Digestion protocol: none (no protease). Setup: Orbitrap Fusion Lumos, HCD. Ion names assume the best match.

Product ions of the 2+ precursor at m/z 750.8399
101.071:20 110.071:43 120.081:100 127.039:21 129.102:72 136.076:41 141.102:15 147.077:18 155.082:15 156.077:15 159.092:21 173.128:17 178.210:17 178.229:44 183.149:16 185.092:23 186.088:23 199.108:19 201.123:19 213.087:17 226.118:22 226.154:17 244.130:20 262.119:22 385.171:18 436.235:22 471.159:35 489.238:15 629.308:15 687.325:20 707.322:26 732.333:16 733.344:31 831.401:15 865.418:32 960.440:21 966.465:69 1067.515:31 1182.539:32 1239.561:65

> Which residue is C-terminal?
Phenylalanine (F).

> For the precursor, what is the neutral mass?
With 1.00728 as the proton mass, (m/z − 1.00728) × 2 = 1499.665 Da.

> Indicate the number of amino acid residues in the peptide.
Residues: 13.

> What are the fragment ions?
{"immonium F": 120.081, "b2": 262.119, "y3": 436.235, "y7": 865.418, "y8": 966.465, "y9": 1067.515, "y10": 1182.539, "y11": 1239.561}

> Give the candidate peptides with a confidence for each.
#1 FNGDTTDNTVRNF - 0.99

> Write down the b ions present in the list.
b2.

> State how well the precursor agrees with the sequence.
The m/z calculates to 750.8393, so the error is +0.8 ppm.

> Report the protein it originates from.
Peroxidase (LOC123429457, F2E8K5, Hordeum vulgare), residues 261 to 273.

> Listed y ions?
y3, y7, y8, y9, y10 and y11.